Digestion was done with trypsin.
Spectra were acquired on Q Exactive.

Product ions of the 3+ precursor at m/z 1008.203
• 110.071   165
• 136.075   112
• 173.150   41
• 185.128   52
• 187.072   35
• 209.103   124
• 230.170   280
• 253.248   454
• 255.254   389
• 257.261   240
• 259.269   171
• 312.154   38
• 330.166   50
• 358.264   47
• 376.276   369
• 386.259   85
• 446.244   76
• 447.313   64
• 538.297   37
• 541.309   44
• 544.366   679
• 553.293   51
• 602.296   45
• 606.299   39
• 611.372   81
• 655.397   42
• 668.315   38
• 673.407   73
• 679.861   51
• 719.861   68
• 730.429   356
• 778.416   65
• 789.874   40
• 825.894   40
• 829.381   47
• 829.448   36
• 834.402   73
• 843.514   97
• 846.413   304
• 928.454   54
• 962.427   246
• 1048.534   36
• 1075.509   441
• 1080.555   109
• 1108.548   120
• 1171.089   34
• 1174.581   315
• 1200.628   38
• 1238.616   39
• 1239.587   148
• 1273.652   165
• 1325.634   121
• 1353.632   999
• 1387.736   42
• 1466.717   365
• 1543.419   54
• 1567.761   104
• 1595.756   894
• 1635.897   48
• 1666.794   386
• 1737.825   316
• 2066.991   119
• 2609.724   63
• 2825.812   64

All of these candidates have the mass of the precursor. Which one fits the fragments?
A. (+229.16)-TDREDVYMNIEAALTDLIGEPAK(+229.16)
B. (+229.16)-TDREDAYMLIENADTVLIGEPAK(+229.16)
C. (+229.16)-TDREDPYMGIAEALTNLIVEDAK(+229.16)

Candidate A: (+229.16)-TDREDVYMNIEAALTDLIGEPAK(+229.16). Looking at matched b and y ions, we get 16 for A, 9 for B and 4 for C.

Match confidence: very strong
Annotated peaks: 136.075 immonium Y | 185.128 internal-AL | 187.072 internal-GE | 230.170 intact tag | 312.154 internal-LTD-H2O | 330.166 internal-LTD | 358.264 y1-H2O+ | 376.276 y1+ | 446.244 b2+ | 447.313 y2+ | 544.366 y3+ | 655.397 y4-H2O+ | 668.315 b9-H2O++ | 673.407 y4+ | 730.429 y5+ | 789.874 b11-NH3++ | 829.381 b5-NH3+ | 843.514 y6+ | 846.413 b5+ | 928.454 b6-NH3+ | 1080.555 a7+ | 1108.548 b7+ | 1239.587 b8+ | 1325.634 a9+ | 1353.632 b9+ | 1466.717 b10+ | 1567.761 a11+ | 1595.756 b11+ | 1666.794 b12+ | 1737.825 b13+ | 2066.991 b16+